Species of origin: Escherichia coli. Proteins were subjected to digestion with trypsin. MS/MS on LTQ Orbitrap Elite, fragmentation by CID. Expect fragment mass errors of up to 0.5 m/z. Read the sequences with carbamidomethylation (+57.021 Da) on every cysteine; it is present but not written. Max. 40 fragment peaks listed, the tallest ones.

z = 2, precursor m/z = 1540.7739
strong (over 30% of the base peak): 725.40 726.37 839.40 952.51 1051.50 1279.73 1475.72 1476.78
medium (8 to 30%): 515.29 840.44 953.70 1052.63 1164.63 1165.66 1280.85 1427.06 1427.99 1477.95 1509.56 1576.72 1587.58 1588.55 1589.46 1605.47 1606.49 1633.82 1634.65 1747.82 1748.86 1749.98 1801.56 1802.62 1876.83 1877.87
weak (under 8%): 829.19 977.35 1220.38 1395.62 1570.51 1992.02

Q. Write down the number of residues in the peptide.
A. 28 residues.

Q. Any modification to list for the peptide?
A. Yes, as follows: oxidation on M7.

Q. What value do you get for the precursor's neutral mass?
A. Result 3079.533 Da; calc: (m/z − 1.00728) × 2.

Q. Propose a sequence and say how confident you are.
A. INPIEDM(ox)PYDENGTPVDIVLNPLGVPSR
Confidence: 99%

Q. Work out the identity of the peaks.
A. 1475.72 [y14] | 1476.78 [y14 isotope] | 725.40 [y7] | 1051.50 [y10] | 952.51 [y9] | 839.40 [y8] | 726.37 [y7 isotope] | 1279.73 [y12] | 1164.63 [y11] | 1747.82 [y17] | 840.44 [y8 isotope] | 1280.85 [y12 isotope] | 1052.63 [y10 isotope] | 1876.83 [y18] | 1877.87 [y18 isotope] | 1605.47 [b14] | 1576.72 [y15] | 1748.86 [y17 isotope] | 953.70 [y9 isotope] | 515.29 [y5] | 1427.06 [y26^2+] | 1165.66 [y11 isotope] | 1633.82 [y16] | 1588.55 [b14-NH3] | 1606.49 [b14 isotope] | 1587.58 [b14-H2O] | 1801.56 [b16] | 829.19 [b7] | 1992.02 [y19]

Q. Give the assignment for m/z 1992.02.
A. The ion at m/z 1992.02 is y19, corresponding to the last 19 residues (DENGTPVDIVLNPLGVPSR), charge 1+.